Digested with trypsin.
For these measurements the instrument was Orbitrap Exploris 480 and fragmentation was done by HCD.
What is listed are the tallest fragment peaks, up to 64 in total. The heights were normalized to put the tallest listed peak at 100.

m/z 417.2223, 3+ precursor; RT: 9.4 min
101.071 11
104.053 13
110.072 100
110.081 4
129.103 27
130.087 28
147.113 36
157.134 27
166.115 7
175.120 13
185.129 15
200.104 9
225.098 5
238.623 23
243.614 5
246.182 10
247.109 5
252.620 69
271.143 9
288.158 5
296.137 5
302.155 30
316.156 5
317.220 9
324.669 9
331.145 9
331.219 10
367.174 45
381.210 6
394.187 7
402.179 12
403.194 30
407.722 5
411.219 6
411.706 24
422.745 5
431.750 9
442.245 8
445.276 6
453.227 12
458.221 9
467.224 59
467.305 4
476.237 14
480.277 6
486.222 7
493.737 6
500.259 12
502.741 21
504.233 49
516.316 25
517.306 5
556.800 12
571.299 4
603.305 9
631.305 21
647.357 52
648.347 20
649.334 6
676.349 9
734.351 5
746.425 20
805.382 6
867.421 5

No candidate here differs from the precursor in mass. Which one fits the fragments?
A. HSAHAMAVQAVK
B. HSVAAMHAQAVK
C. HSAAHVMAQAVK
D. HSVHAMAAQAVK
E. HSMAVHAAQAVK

Selected: C, HSAAHVMAQAVK. b and y ions matched in the spectrum: 14 for A, 12 for B, 21 for C, 12 for D and 12 for E.

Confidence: 99%
Peak labels: immonium H = 110.072 | b5^2+ = 252.620 | b9^2+ = 467.224 | y6 = 647.357 | b5 = 504.233 | b4 = 367.174 | y1 = 147.113 | b6^2+ = 302.155 | b8^2+ = 403.194 | y1-17 = 130.087 | y1-18 = 129.103 | y5 = 516.316 | b10^2+ = 502.741 | y7 = 746.425 | a5 = 476.237 | immonium M = 104.053 | y11^2+ = 556.800 | int. MAQA = 402.179 | immonium Q = 101.071 | y2 = 246.182 | y3 = 317.220 | b6 = 603.305 | int. MAQ = 331.145 | int. AQA = 271.143 | b9-18^2+ = 458.221 | int. AQ = 200.104 | y8^2+ = 442.245 | b5-18 = 486.222 | b8-18^2+ = 394.187 | parent-18^3+ = 411.219 | b10-18^2+ = 493.737 | y4 = 445.276 | b8 = 805.382 | b2 = 225.098 | b5-18^2+ = 243.614 | b7 = 734.351 | b3 = 296.137